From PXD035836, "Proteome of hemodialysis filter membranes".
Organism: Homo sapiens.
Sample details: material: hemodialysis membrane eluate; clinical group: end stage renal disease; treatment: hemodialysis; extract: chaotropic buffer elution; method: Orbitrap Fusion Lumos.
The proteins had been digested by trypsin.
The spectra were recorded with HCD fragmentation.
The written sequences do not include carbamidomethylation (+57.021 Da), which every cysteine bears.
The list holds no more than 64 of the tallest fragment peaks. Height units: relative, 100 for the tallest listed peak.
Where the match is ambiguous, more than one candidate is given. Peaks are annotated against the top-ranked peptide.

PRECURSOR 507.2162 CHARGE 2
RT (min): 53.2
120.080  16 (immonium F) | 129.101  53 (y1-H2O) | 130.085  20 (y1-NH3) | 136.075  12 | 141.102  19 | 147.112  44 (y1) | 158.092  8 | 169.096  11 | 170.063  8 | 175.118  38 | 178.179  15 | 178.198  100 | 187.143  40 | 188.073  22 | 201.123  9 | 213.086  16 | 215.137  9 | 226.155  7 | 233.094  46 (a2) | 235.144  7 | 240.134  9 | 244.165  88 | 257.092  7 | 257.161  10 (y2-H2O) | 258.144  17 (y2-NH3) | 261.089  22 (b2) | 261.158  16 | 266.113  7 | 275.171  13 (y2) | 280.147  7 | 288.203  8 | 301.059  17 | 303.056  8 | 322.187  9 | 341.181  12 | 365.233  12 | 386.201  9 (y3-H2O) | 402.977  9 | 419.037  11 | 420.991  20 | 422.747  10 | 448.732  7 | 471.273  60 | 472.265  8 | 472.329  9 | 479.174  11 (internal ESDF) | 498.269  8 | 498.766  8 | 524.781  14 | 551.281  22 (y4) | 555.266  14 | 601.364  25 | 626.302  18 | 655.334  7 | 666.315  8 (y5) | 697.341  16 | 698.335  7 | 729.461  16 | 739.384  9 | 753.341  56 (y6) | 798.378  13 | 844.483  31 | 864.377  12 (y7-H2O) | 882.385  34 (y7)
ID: MESDFEQK - 0.99
PTMs: none
Chemical formula: C42H64N10O17S
Calculated monoisotopic mass: 1012.4172 Da
Share of listed intensity explained: 32%
Backbone bonds with an ion: 6 of 7
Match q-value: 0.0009
Protein: Protein diaphanous homolog 1 (DIAPH1, O60610)
Protein's organism: Homo sapiens
Residues whose order the peaks leave open: F5-E6